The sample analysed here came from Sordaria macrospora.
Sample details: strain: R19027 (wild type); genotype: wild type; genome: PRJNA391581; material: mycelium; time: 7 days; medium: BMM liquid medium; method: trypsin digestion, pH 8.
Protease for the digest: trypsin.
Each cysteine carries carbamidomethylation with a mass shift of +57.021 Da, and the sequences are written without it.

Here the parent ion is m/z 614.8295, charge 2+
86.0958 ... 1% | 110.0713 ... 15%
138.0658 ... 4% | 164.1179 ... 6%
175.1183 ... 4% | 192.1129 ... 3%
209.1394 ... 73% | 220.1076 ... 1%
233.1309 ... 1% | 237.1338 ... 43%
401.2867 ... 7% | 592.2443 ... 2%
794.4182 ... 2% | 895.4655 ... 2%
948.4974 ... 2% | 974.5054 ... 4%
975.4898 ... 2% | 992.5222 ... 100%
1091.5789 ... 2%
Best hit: HVPTMFDLLR
Reliability: 99%
Other possibilities: nothing close
Mods: none
Elemental formula: C56H89N15O14S
Calculated mass: 1227.6434 Da
Precursor mass error: +0.8 ppm
Share of listed intensity explained: 94%
From protein: Presequence protease, mitochondrial (SMACR_03968, A0A8S9A362)
Location: 668-677
Species: Sordaria macrospora
Residues whose order the peaks leave open: M5-D7
Peaks accounted for: [(86.0958, "Imm-L/I"), (110.0713, "Imm-H"), (175.1183, "y(1)"), (209.1394, "a(2)"), (237.1338, "b(2)"), (401.2867, "y(3)"), (592.2443, "internal PTMFD"), (794.4182, "y(6)"), (895.4655, "y(7)"), (974.5054, "y(8)-H2O"), (975.4898, "y(8)-NH3"), (992.5222, "y(8)"), (1091.5789, "y(9)")]